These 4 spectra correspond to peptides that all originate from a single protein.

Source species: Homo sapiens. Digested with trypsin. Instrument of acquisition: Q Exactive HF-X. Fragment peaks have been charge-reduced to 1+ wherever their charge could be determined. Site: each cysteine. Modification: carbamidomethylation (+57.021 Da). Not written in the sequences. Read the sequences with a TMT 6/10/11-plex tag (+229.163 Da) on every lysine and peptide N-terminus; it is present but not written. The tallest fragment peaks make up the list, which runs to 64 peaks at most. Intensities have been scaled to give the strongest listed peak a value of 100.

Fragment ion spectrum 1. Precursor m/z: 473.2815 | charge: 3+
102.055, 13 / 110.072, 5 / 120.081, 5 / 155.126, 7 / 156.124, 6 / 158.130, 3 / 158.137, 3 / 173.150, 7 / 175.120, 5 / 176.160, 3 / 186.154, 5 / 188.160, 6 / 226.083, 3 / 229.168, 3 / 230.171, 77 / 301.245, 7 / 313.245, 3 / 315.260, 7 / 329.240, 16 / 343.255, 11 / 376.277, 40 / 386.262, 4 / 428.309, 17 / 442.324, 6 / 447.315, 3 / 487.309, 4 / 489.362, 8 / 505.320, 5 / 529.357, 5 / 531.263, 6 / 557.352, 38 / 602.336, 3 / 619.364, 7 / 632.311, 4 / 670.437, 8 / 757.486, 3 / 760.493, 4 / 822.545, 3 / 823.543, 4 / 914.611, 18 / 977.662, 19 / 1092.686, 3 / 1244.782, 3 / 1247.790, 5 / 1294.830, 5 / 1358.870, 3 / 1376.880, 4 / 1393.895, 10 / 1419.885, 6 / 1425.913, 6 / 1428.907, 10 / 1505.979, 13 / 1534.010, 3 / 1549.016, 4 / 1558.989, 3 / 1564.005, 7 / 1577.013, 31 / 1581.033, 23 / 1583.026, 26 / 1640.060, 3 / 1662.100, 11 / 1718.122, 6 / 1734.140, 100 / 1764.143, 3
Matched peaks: {"y1 +K": 376.277, "y2 +E": 505.320, "y3 +N": 619.364, "b1 +V": 329.240, "b2 +V": 428.309, "b3 +E": 557.352, "b4 +L": 670.437, "y2-H2O": 487.309, "y3-NH3": 602.336, "a1": 301.245, "a3": 529.357, "imm E": 102.055, "cleaved tag": 230.171}
First choice: VVELENEK (confident)

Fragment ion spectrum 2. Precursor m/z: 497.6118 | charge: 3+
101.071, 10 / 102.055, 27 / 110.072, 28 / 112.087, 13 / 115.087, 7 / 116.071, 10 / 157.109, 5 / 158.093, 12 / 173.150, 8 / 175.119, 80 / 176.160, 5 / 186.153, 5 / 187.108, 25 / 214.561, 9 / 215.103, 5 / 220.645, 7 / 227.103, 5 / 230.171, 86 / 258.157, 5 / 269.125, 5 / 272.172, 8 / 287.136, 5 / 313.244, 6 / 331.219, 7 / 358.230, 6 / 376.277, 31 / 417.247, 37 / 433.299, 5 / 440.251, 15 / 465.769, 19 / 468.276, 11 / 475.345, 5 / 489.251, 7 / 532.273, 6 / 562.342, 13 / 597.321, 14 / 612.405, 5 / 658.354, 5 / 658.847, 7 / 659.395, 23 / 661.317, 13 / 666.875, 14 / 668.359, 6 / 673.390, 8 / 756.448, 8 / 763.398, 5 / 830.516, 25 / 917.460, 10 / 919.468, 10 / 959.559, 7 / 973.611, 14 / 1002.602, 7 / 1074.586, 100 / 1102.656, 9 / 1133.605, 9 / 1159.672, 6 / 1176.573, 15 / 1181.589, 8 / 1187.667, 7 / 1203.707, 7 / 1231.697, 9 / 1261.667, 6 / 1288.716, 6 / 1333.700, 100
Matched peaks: {"y1 +R": 175.119, "y3 +LE": 417.247, "y4 +D": 532.273, "y5 +E": 661.317, "y7 +KD": 1133.605, "b1 +Q": 358.230, "b3 +KD": 830.516, "b4 +E": 959.559, "b5 +D": 1074.586, "b6 +L": 1187.667, "y1-H2O": 157.109, "y1-NH3": 158.093, "y2-NH3": 287.136, "a6": 1159.672, "imm Q": 101.071, "imm E": 102.055, "imm R-NH3": 112.087, "cleaved tag": 230.171}
First choice: QKDEDLER (confident)

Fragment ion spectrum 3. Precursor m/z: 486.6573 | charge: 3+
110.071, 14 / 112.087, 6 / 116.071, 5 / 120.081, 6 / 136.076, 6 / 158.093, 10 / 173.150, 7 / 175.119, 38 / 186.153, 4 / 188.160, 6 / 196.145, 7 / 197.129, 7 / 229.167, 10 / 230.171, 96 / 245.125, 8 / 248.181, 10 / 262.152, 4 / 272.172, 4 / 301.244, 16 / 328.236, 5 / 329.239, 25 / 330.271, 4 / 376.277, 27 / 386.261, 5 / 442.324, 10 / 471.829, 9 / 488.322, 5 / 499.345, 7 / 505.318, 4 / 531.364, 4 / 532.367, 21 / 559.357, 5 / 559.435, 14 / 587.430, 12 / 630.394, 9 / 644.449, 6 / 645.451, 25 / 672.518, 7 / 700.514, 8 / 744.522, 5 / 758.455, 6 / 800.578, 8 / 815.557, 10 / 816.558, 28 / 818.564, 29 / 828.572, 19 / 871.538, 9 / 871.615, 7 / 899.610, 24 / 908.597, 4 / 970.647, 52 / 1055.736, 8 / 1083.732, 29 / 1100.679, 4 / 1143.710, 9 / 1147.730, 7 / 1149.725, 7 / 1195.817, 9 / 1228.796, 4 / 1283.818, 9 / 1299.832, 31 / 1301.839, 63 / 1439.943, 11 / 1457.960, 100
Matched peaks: {"y1 +R": 175.119, "y2 +S": 262.152, "y4 +LI": 488.322, "y5 +A": 559.357, "y6 +A": 630.394, "y7 +Q": 758.455, "y8 +L": 871.538, "b1 +K": 587.430, "b2 +L": 700.514, "b3 +Q": 828.572, "b4 +A": 899.610, "b5 +A": 970.647, "b6 +L": 1083.732, "y1-NH3": 158.093, "y2-NH3": 245.125, "a1": 559.435, "a2": 672.518, "a3": 800.578, "a4": 871.615, "a6": 1055.736, "precursor": 1457.960, "imm R-NH3": 112.087, "cleaved tag": 230.171}
First choice: KLQAALISR (confident)

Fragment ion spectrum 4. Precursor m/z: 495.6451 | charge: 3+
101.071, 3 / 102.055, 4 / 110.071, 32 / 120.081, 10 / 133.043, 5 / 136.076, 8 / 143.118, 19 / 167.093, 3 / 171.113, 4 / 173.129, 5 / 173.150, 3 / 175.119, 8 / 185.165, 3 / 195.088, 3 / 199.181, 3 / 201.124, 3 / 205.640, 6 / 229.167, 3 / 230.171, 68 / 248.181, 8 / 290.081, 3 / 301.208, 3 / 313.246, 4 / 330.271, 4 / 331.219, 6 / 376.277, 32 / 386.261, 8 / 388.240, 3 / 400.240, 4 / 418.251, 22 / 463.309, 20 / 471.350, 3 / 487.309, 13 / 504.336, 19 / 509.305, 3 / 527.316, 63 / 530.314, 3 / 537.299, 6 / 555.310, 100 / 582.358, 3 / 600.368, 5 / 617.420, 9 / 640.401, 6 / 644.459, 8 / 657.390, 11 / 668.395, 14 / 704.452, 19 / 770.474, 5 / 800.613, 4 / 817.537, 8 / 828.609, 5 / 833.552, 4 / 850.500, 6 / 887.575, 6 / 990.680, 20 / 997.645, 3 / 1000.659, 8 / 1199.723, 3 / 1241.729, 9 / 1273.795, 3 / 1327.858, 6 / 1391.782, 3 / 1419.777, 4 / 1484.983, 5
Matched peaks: {"y1 +K": 376.277, "y2 +Q": 504.336, "y3 +L": 617.420, "y4 +S": 704.452, "y5 +L": 817.537, "b1 +T": 331.219, "b2 +S": 418.251, "b3 +H": 555.310, "b4 +I": 668.395, "y2-NH3": 487.309, "b2-H2O": 400.240, "b3-H2O": 537.299, "b6-H2O": 850.500, "a3": 527.316, "a4": 640.401, "internal LS-CO": 173.129, "internal LS": 201.124, "imm Q": 101.071, "imm H": 110.071, "cleaved tag": 230.171}
First choice: TSHILSLQK (confident)

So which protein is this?
Golgin subfamily B member 1 (GOLGB1, Q14789).